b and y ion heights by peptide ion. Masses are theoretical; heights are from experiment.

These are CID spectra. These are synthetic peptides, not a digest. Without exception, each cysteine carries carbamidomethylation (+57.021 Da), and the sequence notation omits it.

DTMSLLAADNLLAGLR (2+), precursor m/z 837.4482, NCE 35
> 1013.574 , 100.0 (y10)
> 942.537 , 90.0 (y9)
> 416.262 , 82.0 (y4)
> 871.500 , 76.0 (y8)
> 1329.672 , 68.0 (b13)
> 1258.635 , 66.0 (b12)
> 345.224 , 58.0 (y3)
> 1499.777 , 56.0 (b15)
> 803.397 , 45.0 (b8)
> 1126.658 , 45.0 (y11)
> 732.360 , 42.0 (b7)
> 529.346 , 41.0 (y5)
> 1145.551 , 37.0 (b11)
> 661.323 , 34.0 (b6)
> 756.473 , 25.0 (y7)
> 642.430 , 15.0 (y6)
> 918.424 , 11.0 (b9)
> 1386.693 , 10.0 (b14)
> 548.238 , 9.0 (b5)
> 1032.467 , 8.0 (b10)
> 1239.742 , 6.0 (y12)
> 288.203 , 5.0 (y2)
> 729.411 , 5.0 (y14^2+)
> 1326.774 , 4.0 (y13)
> 435.154 , 3.0 (b4)
> 436.253 , 1.0 (y8^2+)
> 471.772 , 1.0 (y9^2+)
> 663.891 , 1.0 (y13^2+)
> 779.935 , 1.0 (y15^2+)

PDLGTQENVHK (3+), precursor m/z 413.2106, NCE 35
> 513.272 , 100.0 (y9^2+)
> 570.786 , 79.0 (y10^2+)
> 497.283 , 42.1 (y4)
> 456.730 , 39.5 (y8^2+)
> 484.240 , 39.5 (b5)
> 383.193 , 38.2 (b4)
> 546.259 , 38.2 (b10^2+)
> 213.087 , 32.9 (b2)
> 626.326 , 32.9 (y5)
> 377.696 , 23.7 (y6^2+)
> 284.172 , 18.4 (y2)
> 326.171 , 15.8 (b3)
> 147.113 , 14.5 (y1)
> 612.299 , 11.8 (b6)
> 249.145 , 10.5 (y4^2+)
> 313.666 , 9.2 (y5^2+)
> 741.341 , 5.3 (b7)
> 754.384 , 3.9 (y6)
> 954.453 , 3.9 (b9)
> 855.432 , 2.6 (y7)
> 912.453 , 2.6 (y8)

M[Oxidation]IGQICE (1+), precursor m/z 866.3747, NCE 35
> 559.291 , 100.0 (b5)
> 719.339 , 42.0 (y6)
> 446.207 , 41.0 (b4)
> 606.255 , 28.0 (y5)
> 421.175 , 12.0 (y3)
> 308.091 , 11.0 (y2)
> 261.127 , 6.0 (b2)
> 549.234 , 5.0 (y4)
> 318.148 , 4.0 (b3)